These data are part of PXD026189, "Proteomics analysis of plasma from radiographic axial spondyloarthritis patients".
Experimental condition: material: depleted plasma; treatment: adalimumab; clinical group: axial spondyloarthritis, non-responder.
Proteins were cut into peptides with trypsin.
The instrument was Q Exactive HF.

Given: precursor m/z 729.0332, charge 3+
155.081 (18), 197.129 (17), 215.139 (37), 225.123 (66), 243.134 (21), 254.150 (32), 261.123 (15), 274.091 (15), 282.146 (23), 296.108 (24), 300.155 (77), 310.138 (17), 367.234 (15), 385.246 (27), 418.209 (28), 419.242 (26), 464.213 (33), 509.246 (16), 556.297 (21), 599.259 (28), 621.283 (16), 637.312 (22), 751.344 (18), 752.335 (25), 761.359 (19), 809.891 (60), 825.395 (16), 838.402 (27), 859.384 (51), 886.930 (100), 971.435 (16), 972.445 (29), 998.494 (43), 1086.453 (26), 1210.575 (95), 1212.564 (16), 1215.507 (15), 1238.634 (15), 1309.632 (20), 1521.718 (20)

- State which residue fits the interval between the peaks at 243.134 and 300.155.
  It works out to 57.021, which fits glycine (G) (residue mass 57.021).

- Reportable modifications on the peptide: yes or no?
  Yes (deamidation on Q1).

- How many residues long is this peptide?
  It has 20 residues.

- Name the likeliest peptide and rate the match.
  Q(deam)LGLPGPPDVPDHAAYHPFR
Probability correct: 0.99
Close rivals: none in contention

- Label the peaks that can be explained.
  886.93 y16++
1210.58 y10
300.16 b3
225.12 b2-H2O
809.89 y14++
998.49 y8
215.14 a2
464.21 int(PGPPD)
838.40 y15++
419.24 y3
282.15 b3-H2O
243.13 b2
556.30 y4
1309.63 y11
1521.72 y13
761.36 y13++
155.08 int(PG)
310.14 int(PPD)
197.13 int(VP)
621.28 int(PPDVPD)

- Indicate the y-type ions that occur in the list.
  y3, y4, y8, y10, y11, y13, y14, y15 and y16.

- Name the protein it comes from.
  Inter-alpha-trypsin inhibitor heavy chain H4 (ITIH4, Q14624), residues 669 to 688.

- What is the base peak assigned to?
  m/z 886.930 is due to y16++, that is, the last 16 residues (PGPPDVPDHAAYHPFR), charge 2+.

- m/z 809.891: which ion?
  The ion y14++ gives the peak at m/z 809.891; it corresponds to the last 14 residues (PPDVPDHAAYHPFR), charge 2+.